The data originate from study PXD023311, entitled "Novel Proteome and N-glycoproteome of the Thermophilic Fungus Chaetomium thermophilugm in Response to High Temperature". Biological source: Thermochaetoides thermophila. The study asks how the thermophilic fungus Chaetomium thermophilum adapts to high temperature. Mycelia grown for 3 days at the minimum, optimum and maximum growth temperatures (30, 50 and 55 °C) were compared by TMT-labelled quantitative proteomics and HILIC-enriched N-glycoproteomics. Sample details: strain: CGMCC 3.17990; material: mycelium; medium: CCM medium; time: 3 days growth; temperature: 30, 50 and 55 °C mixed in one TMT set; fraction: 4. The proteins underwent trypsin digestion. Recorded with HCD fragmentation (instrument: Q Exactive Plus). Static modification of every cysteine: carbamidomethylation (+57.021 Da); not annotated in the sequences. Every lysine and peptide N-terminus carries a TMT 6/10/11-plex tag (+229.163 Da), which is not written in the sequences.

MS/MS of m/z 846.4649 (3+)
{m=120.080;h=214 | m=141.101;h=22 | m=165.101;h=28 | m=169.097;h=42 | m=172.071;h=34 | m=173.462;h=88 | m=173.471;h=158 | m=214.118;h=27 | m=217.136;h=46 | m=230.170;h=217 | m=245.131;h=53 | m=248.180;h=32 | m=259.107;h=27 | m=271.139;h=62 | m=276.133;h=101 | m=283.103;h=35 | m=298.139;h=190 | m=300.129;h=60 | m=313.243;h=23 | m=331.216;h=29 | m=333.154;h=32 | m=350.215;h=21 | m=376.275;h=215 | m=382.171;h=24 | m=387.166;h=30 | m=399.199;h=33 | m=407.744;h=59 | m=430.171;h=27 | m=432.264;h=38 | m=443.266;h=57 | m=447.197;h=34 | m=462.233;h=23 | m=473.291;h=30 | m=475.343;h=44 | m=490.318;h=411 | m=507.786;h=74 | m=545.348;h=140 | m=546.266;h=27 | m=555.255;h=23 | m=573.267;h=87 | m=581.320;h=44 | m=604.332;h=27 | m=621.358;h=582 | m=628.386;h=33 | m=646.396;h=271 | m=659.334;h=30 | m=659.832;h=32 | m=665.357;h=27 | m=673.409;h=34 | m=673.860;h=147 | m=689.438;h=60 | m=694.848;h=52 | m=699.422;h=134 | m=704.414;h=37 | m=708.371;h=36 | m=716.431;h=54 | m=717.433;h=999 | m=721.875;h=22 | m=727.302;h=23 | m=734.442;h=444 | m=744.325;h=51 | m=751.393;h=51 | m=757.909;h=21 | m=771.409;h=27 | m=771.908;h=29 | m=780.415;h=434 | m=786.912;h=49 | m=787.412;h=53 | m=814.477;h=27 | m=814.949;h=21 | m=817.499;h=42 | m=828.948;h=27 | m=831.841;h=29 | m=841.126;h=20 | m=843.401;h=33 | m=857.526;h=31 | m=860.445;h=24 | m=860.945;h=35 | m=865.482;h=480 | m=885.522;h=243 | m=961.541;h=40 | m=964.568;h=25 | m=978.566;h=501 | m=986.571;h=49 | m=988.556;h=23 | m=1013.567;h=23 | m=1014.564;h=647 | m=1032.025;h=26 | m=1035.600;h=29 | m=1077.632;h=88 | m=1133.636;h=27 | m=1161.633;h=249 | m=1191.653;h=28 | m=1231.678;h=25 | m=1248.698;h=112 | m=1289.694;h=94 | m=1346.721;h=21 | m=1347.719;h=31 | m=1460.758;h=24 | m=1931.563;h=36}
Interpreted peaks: 717.433 -> b5; 1014.564 -> b8; 621.358 -> y3; 978.566 -> y6; 865.482 -> y5; 734.442 -> y4; 490.318 -> y2; 646.396 -> b4; 1161.633 -> b9; 885.522 -> b7; 230.170 -> whole tag; 376.275 -> y1; 120.080 -> immonium F; 298.139 -> int. PAE; 545.348 -> b3; 699.422 -> b5-H2O; 1248.698 -> y9; 276.133 -> int. FQ; 1289.694 -> b10; 1077.632 -> y7; 573.267 -> int. PAEFQ; 271.139 -> int. GNV; 689.438 -> a5; 300.129 -> int. QGN; 716.431 -> y4-H2O; 245.131 -> int. LM; 986.571 -> a8; 217.136 -> int. LM-CO; 169.097 -> int. AP; 961.541 -> y6-NH3; 432.264 -> b2; 447.197 -> int. FQGN; 172.071 -> int. GN; 399.199 -> int. QGNV; 628.386 -> b4-H2O; 333.154 -> int. FQG; 857.526 -> a7; 1347.719 -> b11 iso1; 473.291 -> y2-NH3; 331.216 -> b1; 214.118 -> int. NV; 604.332 -> y3-NH3; 1133.636 -> a9; 1231.678 -> y9-NH3; 1460.758 -> b12; 141.101 -> int. AP-CO; 1346.721 -> b11
Match: TTITAPAEFQGNVLMLMNK (0.99)
PTMs: only the fixed ones; Molecular formula: C107[13C]8H191N25[15N]2O32S2; Calculated mass: 2536.3799 Da; Cleavages seen: 17 of 18; Protein's organism: Chaetomium thermophilum; Measured neutral mass: 2536.373 Da; Residues the ladder does not order: P6-A7